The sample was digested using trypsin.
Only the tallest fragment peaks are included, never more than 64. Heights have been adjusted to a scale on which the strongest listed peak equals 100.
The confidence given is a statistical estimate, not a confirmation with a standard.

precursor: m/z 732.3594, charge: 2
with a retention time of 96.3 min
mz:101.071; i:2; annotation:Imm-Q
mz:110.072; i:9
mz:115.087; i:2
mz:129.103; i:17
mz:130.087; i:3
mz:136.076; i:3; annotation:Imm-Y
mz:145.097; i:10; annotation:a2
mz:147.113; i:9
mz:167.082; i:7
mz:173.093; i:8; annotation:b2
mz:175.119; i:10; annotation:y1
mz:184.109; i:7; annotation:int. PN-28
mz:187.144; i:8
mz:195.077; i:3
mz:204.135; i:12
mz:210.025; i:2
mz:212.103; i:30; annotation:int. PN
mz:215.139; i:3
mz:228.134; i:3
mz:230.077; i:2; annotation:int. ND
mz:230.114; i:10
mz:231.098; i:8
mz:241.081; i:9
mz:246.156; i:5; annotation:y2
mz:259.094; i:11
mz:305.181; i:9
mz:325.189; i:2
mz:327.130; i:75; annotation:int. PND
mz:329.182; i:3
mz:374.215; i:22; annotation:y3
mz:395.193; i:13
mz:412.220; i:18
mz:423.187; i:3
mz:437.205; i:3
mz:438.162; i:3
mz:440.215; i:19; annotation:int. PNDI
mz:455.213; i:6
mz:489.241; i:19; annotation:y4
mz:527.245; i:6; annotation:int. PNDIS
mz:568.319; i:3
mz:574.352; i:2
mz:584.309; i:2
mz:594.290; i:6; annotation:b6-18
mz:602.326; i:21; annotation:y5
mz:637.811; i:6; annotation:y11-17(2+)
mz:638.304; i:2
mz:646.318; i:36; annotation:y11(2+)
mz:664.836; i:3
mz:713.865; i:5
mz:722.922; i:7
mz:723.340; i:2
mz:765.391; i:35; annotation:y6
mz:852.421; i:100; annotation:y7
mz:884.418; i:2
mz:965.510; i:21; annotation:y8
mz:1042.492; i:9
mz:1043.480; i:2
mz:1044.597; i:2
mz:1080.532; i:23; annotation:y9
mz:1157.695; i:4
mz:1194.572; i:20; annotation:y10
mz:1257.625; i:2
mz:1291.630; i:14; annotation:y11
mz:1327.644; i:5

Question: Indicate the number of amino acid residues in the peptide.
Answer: Residue count: 13.

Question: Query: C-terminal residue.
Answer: That is arginine (R).

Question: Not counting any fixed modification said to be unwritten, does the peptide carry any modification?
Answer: Modifications to report: none.

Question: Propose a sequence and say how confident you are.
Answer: ATPNDISYIDQAR
Confidence: near certain, 99%
Runners-up: none in contention

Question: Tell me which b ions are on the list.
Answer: b2.

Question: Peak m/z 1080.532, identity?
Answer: You are looking at y9 at m/z 1080.532, which corresponds to the last 9 residues (DISYIDQAR), charge 1+.

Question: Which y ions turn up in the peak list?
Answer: y1, y2, y3, y4, y5, y6, y7, y8, y9, y10 and y11.

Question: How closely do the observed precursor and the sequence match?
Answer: Compared with the calculated m/z (732.3599), the error amounts to -0.7 ppm.